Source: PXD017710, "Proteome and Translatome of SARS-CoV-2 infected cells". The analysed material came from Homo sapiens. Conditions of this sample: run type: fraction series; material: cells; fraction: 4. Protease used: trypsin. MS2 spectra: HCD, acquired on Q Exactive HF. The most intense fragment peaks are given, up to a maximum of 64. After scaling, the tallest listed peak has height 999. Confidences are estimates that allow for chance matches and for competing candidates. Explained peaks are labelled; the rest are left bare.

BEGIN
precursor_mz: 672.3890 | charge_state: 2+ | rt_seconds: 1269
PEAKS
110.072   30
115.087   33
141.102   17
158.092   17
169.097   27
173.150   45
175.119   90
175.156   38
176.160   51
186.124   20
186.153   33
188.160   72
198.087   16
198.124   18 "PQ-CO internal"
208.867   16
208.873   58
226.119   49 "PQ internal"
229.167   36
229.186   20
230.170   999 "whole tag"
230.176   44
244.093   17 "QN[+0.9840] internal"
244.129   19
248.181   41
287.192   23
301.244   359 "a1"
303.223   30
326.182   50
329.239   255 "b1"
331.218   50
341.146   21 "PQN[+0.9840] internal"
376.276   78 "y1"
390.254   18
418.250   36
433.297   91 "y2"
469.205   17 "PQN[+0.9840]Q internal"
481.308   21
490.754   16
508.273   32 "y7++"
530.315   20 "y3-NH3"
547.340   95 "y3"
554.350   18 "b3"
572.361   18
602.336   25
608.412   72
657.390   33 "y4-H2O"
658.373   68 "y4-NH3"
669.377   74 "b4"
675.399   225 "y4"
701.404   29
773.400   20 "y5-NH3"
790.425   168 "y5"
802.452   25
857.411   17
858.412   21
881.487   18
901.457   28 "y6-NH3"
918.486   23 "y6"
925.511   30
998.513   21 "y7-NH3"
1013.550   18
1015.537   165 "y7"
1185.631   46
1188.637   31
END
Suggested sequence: [+229.1629]-VPQN[+0.9840]QNGK[+229.1629]
Est. probability: 99%
Mods: a TMT 6/10/11-plex tag on the N-terminus, deamidation on N4 and a TMT 6/10/11-plex tag on K8
Formula: C52[13C]8H100N14[15N]2O18
Calculated monoisotopic mass: 1342.7611 Da
Precursor mass error: +1.8 ppm
Cleavages seen: 7 of 7
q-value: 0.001
Order taken from the database: none